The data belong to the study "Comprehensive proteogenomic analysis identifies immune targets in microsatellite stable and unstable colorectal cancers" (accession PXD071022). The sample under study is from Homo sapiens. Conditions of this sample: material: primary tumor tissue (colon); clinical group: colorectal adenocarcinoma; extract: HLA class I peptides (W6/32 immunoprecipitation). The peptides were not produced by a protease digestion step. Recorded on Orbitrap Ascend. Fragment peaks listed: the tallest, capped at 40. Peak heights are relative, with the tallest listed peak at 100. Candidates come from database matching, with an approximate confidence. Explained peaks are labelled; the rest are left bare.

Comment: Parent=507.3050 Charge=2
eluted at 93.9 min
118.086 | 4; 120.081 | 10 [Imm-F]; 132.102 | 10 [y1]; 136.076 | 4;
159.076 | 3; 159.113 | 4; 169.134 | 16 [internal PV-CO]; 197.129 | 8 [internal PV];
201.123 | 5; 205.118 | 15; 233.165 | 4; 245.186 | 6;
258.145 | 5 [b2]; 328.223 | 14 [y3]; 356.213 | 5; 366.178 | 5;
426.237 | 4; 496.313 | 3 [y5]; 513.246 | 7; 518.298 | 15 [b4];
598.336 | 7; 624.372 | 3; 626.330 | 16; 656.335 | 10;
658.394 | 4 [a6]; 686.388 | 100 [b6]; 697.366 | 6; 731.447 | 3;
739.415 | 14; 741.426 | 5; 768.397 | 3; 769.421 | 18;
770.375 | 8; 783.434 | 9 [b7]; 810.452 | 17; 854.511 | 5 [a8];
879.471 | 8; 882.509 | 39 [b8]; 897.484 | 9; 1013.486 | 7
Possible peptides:
- KELFPAPVL | 0.99
PTMs: none | Elemental formula: C50H80N10O12 | Error: -0.3 ppm | Explained intensity: 54% | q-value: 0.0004 | Source protein: High affinity immunoglobulin gamma Fc receptor I (FCGR1A, P12314) | Protein's organism: Homo sapiens